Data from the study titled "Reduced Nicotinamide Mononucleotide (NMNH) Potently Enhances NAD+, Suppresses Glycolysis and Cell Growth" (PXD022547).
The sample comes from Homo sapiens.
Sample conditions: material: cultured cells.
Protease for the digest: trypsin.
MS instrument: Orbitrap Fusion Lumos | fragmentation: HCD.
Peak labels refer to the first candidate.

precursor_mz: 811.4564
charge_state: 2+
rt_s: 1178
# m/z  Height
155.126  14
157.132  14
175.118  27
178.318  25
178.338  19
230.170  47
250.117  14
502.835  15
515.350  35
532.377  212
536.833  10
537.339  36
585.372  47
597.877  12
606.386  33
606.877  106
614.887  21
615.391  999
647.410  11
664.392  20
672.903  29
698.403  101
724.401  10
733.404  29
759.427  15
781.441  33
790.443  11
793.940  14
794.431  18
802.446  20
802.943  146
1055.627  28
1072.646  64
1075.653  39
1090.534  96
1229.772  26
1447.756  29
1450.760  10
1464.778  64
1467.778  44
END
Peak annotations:
mz,ion
175.118,y1
230.170,tag ion
250.117,a2
502.835,y4 2+
515.350,y2-NH3
532.377,y2
606.386,y6-H2O 2+
606.877,y6-NH3 2+
615.391,y6 2+
647.410,y3
664.392,y7-NH3 2+
672.903,y7 2+
698.403,internal DPQK[TMT6plex]
724.401,b8 2+
802.446,precursor-H2O 2+
802.943,precursor-NH3 2+
1090.534,b7
1229.772,y6
Peptide call: NYDPQK[TMT6plex]DK[TMT6plex]R (confidence 99%)
Modifications: a TMT 6/10/11-plex tag on K6 and a TMT 6/10/11-plex tag on K8 | Calculated mass: 1620.8989 Da | Mass error: -0.4 ppm | Backbone bonds with an ion: 6 of 8 | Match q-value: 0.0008 | Measured neutral mass: 1620.898 Da | Residues the ladder does not order: N1-Y2, P4-Q5